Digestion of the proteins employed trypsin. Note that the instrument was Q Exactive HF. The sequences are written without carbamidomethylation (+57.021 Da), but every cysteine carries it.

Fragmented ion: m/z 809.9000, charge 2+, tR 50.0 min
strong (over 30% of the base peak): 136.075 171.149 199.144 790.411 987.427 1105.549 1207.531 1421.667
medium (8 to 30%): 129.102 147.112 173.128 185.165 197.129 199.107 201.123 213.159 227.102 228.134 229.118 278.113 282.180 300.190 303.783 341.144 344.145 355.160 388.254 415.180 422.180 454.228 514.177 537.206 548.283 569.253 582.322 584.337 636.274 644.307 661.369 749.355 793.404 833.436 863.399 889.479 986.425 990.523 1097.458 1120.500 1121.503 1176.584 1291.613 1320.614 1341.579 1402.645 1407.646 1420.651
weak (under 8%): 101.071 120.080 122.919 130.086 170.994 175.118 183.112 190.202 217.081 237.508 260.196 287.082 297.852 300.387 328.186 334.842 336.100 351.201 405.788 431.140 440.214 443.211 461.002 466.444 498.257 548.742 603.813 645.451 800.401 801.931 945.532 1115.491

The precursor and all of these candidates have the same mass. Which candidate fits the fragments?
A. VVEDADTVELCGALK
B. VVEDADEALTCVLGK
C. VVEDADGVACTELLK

Final answer: A, VVEDADTVELCGALK.

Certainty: 99%
Ions assigned: y1-H2O at 129.102, y1-NH3 at 130.086, y1 at 147.112, a2 at 171.149, b2 at 199.144, y2 at 260.196, a3 at 300.190, b3 at 328.186, internal-VED at 344.145, y4 at 388.254, internal-VEDA at 415.180, internal-EDAD at 431.140, b4 at 443.211, y5 at 548.283, y6 at 661.369, y7 at 790.411, y8 at 889.479, y9 at 990.523, y10 at 1105.549, y11 at 1176.584, y12 at 1291.613, b13-H2O at 1341.579, y13-H2O at 1402.645, y13 at 1420.651
Further peaks fit a co-eluting peptide: LVSLSEQNLVDCSR/2 at m/z 810.41, with y1 at 175.118, b2 at 213.159, y3 at 422.180, y4 at 537.206, y5 at 636.274, y6 at 749.355, y7 at 863.399, y9 at 1120.500, y10 at 1207.531, y11 at 1320.614, y12 at 1407.646